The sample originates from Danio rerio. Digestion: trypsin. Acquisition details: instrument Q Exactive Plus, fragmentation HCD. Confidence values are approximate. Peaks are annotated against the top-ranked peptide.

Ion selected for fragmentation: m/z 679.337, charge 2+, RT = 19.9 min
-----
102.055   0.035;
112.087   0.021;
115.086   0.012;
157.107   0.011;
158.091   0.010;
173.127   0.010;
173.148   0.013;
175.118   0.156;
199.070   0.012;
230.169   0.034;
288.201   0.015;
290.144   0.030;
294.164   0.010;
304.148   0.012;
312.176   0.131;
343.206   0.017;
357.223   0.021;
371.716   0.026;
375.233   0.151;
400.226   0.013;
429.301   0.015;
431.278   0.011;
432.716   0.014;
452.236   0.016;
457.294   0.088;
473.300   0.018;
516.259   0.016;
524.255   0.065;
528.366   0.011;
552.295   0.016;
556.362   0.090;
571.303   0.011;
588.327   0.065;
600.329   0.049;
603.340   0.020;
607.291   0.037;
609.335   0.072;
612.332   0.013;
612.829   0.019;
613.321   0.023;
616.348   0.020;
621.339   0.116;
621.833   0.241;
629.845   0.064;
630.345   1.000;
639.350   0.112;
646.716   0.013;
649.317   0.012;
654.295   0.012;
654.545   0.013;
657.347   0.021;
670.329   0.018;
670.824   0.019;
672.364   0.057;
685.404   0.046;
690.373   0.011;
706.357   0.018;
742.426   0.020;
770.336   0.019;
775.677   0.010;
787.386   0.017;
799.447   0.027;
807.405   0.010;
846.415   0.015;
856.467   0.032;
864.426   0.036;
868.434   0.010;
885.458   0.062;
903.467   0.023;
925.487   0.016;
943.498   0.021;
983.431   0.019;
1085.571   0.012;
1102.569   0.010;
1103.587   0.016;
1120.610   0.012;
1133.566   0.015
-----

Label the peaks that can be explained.
112.087: imm. R-NH3, 157.107: y1-H2O, 158.091: y1-NH3, 175.118: y1, 230.169: whole tag, 288.201: y2, 357.223: y3-H2O, 375.233: y3, 473.300: b2, 571.303: b3-NH3, 588.327: b3, 603.340: y5, 630.345: parent-H3PO4++, 657.347: b4-H3PO4, 670.329: parent-H2O++, 670.824: parent-NH3++, 672.364: y6-H3PO4, 770.336: y6, 787.386: y7-H3PO4, 885.458: b6-H3PO4, 943.498: y8-H3PO4, 983.431: b6, 1085.571: b8-H3PO4

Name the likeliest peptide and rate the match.
[TMT6plex]-SRDS[Phospho]LDSLR (99%)

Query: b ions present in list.
b2, b3 and b6.

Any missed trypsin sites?
1 altogether: after R2.

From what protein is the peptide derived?
Adenylosuccinate synthetase (adssl, A0A8M1P7Y0), residues 25 to 33.

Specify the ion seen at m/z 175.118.
mz=175.118; ion=y1; description=the last residue (R), charge 1+